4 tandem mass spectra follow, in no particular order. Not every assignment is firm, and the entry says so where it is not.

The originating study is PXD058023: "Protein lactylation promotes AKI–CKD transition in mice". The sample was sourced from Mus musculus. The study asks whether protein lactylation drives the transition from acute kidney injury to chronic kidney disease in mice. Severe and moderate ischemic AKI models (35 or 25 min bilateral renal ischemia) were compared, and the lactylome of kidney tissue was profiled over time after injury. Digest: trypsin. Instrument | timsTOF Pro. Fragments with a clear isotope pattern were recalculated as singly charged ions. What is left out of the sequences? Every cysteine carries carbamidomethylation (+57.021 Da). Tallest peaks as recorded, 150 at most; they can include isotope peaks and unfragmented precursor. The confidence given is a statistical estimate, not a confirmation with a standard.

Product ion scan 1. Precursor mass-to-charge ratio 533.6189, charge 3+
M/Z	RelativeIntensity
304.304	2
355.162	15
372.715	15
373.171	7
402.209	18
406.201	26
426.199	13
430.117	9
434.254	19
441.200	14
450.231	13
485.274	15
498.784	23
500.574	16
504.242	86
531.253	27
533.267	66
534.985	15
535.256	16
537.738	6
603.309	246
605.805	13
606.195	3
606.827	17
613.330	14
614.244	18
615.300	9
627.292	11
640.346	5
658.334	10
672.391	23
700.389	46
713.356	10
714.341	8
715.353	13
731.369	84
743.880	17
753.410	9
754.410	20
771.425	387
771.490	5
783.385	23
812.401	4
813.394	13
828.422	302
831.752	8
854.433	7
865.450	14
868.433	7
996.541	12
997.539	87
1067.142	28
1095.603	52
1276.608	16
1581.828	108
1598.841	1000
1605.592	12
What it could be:
1) LKEDK(hib)APQVDVDR: 35%
What each peak is: 355.162 int. KED-18 | 373.171 int. KED | 406.201 y7-17^2 | 450.231 y8^2 | 504.242 y4 | 603.309 y5 | 605.805 y10-18^2 | 672.391 a5 | 700.389 b5 | 713.356 y6-18 | 714.341 y6-17 | 731.369 y6 | 753.410 b6-18 | 771.425 b6 | 828.422 y7 | 996.541 b8 | 1095.603 b9 | 1598.841 precursor

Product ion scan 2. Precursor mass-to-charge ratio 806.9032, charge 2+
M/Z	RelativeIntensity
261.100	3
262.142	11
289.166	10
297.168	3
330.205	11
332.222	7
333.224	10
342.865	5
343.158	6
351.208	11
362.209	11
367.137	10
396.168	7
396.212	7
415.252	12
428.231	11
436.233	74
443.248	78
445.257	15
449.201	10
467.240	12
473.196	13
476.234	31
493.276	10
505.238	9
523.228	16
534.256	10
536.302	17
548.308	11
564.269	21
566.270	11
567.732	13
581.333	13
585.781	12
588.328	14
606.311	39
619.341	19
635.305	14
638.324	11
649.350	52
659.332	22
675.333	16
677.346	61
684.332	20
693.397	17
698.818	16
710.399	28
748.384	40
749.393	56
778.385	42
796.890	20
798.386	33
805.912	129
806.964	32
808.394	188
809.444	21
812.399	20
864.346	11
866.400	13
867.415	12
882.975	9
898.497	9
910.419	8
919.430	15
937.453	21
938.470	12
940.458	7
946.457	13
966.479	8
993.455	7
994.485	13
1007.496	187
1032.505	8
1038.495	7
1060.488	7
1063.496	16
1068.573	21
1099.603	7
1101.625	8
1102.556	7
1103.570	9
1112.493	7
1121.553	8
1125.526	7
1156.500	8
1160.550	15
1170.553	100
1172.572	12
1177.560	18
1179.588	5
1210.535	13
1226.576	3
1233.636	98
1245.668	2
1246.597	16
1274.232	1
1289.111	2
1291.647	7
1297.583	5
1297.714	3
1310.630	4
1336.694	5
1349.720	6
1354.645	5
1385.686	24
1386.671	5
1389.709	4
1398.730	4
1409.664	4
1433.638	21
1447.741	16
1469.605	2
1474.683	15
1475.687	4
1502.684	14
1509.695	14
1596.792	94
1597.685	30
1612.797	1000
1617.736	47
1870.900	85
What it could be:
1) LDK(hib)YAASENVFNR: 90%
What each peak is: 289.166 y2 | 415.252 a3 | 436.233 y3 | 443.248 b3 | 564.269 int. DK(hib)YA | 585.781 y10^2 | 606.311 b4 | 649.350 y5 | 659.332 b5-18 | 677.346 b5 | 684.332 y11-17^2 | 748.384 b6 | 778.385 y6 | 798.386 precursor-17^2 | 919.430 y8-17 | 946.457 b8-18 | 1007.496 y9 | 1060.488 b9-18 | 1160.550 b10-17 | 1170.553 y10 | 1177.560 b10 | 1612.797 precursor

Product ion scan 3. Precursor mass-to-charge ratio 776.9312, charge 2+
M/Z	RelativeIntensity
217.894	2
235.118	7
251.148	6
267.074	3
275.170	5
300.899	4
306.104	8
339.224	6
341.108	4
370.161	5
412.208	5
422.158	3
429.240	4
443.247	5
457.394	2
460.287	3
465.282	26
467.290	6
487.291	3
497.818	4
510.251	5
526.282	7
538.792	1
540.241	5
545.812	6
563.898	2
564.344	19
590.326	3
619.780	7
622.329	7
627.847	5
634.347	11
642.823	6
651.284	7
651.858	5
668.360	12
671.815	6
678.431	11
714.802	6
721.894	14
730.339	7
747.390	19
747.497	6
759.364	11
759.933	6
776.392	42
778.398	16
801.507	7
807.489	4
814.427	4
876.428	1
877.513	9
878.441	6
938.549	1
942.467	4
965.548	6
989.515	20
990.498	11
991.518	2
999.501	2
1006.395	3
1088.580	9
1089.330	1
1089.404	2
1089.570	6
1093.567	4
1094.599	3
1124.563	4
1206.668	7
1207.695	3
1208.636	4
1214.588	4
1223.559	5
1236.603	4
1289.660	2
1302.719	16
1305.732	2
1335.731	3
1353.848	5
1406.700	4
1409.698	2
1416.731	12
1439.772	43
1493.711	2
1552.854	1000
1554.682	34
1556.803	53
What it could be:
1) LHK(hib)VLMDLQNQK: 40%
What each peak is: 251.148 b2 | 275.170 y2 | 465.282 b3 | 564.344 b4 | 651.858 y10^2 | 876.428 y7 | 989.515 y8 | 1088.580 y9 | 1302.719 y10 | 1439.772 y11 | 1552.854 precursor

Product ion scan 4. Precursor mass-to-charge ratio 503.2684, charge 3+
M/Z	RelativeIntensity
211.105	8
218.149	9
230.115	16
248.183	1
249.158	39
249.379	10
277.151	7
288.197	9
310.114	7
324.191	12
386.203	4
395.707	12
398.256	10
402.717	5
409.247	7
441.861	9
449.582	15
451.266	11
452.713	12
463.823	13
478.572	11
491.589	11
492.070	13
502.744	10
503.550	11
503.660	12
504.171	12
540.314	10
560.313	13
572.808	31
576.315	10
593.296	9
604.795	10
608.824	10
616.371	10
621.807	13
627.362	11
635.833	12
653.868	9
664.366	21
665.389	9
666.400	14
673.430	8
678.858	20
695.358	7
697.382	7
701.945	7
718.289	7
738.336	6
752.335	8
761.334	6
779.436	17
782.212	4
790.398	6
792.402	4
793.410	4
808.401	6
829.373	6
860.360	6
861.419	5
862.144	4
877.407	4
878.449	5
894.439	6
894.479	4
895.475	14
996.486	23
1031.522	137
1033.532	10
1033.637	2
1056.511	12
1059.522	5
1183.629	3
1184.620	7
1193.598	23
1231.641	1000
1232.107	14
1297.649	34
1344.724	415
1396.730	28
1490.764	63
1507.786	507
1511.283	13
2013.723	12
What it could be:
1) YLSLHDNK(hib)YIR: 90%
What each peak is: 249.158 a2 | 277.151 b2 | 451.266 y3 | 572.808 y8^2 | 779.436 y5 | 1031.522 y7 | 1231.641 y9 | 1344.724 y10 | 1507.786 precursor